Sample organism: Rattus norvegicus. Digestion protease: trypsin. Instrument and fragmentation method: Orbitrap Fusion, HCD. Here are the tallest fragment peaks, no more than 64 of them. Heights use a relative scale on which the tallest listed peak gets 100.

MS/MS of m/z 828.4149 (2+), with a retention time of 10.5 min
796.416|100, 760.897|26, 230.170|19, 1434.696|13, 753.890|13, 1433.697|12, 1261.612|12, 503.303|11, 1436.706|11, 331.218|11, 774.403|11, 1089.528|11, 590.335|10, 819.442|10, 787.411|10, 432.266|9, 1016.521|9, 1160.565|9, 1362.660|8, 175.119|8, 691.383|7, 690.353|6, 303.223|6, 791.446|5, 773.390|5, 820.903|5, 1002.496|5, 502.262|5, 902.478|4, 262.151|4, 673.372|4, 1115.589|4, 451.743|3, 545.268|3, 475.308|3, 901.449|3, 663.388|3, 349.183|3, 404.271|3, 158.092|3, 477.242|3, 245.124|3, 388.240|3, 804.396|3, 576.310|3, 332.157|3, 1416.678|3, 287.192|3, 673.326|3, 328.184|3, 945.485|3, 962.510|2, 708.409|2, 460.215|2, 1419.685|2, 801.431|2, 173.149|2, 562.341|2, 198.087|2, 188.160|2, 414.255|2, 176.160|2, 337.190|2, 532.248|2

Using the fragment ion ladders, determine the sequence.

The 2+ precursor ion, m/z 828.4149, has neutral mass 1654.815 Da.

Starting from water plus a proton (19.018), the y series reads from the C-terminus:
y1 175.119: +156.101 = R
y2 262.151: +87.032 = S
y3 349.183: +87.032 = S
y4 477.242: +128.059 = Q
y5 576.310: +99.068 = V
y6 690.353: +114.043 = N
Delta mass, final y ion to intact peptide (MH+): 965.47 = a gap that this step does not resolve

b series, reading in from the N-terminus, initial value a proton (1.007):
b1 331.218: +330.211 = T with the terminal +229.16
b2 432.266: +101.048 = T
b3 503.303: +71.037 = A
b4 590.335: +87.032 = S
b5 691.383: +101.048 = T
b6 819.442: +128.059 = Q

Given the precursor mass, the b ion at 819.442 and the y ion at 690.353 break bonds that are 147.03 apart: M(+15.99)

This spectrum was matched to [TMT6plex]-TTASTQM[Oxidation]NVQSSR, which has a computed mass of 1654.815 Da.

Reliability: 99%
Matched peaks:
y1	175.119
y2	262.151
y3	349.183
y4	477.242
y5	576.310
y6	690.353
b1	331.218
b2	432.266
b3	503.303
b4	590.335
b5	691.383
b6	819.442
y1-NH3	158.092
y2-NH3	245.124
y3-NH3	332.157
y4-NH3	460.215
y6-NH3	673.326
y7-CH4SO	773.390
y8-CH4SO	901.449
y9-CH4SO	1002.496
y10-CH4SO	1089.528
y11-CH4SO	1160.565
y12-CH4SO	1261.612
b2-H2O	414.255
b5-H2O	673.372
b6-H2O	801.431
b7-CH4SO	902.478
b8-CH4SO	1016.521
b9-CH4SO	1115.589
a1	303.223
a2	404.271
a3	475.308
a4	562.341
a5	663.388
a6	791.446
precursor-CH4SO++	796.416
whole tag	230.170